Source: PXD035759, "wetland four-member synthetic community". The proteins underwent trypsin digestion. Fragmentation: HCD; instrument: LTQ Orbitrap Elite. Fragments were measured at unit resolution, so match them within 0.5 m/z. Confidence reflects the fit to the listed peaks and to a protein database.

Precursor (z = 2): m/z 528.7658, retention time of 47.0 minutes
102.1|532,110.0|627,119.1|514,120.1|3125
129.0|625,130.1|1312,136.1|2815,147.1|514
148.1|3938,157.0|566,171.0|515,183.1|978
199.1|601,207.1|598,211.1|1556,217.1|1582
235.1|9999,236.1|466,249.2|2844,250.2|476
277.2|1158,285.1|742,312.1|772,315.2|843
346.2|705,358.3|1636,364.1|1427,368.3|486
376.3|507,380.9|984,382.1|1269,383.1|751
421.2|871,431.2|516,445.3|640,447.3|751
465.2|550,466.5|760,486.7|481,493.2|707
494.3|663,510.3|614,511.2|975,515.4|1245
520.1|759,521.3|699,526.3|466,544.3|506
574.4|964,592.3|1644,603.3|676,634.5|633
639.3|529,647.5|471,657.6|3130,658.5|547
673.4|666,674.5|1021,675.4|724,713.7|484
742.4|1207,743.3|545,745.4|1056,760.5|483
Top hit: YLSTPLFSE - 99%
Molecular formula: C50H73N9O16
Share of listed intensity explained: 44%
Cleavages seen: 6 of 8
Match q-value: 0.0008
Source protein: Cysteine synthase (Ccel_3186, B8I0F0)
Protein positions: 302-310
Taxon: Ruminiclostridium cellulolyticum
Neutral mass: 1055.517 Da
Order not fixed by the main ion series: Y1-L2, P5-L6
Assignments: 120.1 is immonium F; 130.1 is y1-18; 148.1 is y1; 217.1 is y2-18; 235.1 is y2; 249.2 is a2; 277.2 is b2; 346.2 is b3-18; 364.1 is b3; 382.1 is y3; 447.3 is b4-18; 465.2 is b4; 544.3 is b5-18; 574.4 is y5-18; 592.3 is y5